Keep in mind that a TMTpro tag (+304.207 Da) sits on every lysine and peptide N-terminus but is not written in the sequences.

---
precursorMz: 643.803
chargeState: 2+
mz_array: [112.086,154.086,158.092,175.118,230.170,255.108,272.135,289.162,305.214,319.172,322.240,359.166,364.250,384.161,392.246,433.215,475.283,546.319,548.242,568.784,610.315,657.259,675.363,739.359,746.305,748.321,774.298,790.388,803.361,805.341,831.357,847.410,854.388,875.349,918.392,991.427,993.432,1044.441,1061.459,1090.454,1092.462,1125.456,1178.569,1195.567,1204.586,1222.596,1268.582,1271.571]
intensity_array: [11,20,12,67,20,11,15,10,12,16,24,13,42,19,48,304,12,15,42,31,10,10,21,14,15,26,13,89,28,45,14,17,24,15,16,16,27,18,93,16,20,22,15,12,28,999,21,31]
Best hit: SM[+15.9949]AEDGSNR
How sure: 99%
Bonds covered: 7 of 8
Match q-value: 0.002
From protein: Low-density lipoprotein receptor-related protein 2 (Lrp2, A2ARV4)
Protein positions: 2493-2501
Protein's organism: Mus musculus
Cleavage: one end was not made by the enzyme
Fragment annotation: 112.09 [imm R-NH3]; 158.09 [y1-NH3+]; 175.12 [y1+]; 272.14 [y2-NH3+]; 289.16 [y2+]; 305.21 [tag ion]; 359.17 [y3-NH3+]; 364.25 [a1+]; 392.25 [b1+]; 433.22 [y4+]; 475.28 [b2-CH4SO+]; 546.32 [b3-CH4SO+]; 548.24 [y5+]; 610.32 [b3+]; 675.36 [b4-CH4SO+]; 739.36 [b4+]; 748.32 [y7+]; 790.39 [b5-CH4SO+]; 831.36 [y8-CH4SO+]; 847.41 [b6-CH4SO+]; 854.39 [b5+]

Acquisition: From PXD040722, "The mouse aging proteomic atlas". Organism of origin: Mus musculus. Sample details: strain: C57BL/6J; genotype: wild type; mixed in run: ages 6, 15, 24 and 30 months. Enzymatic digestion was performed using trypsin. Instrument for these spectra: Orbitrap Fusion Lumos.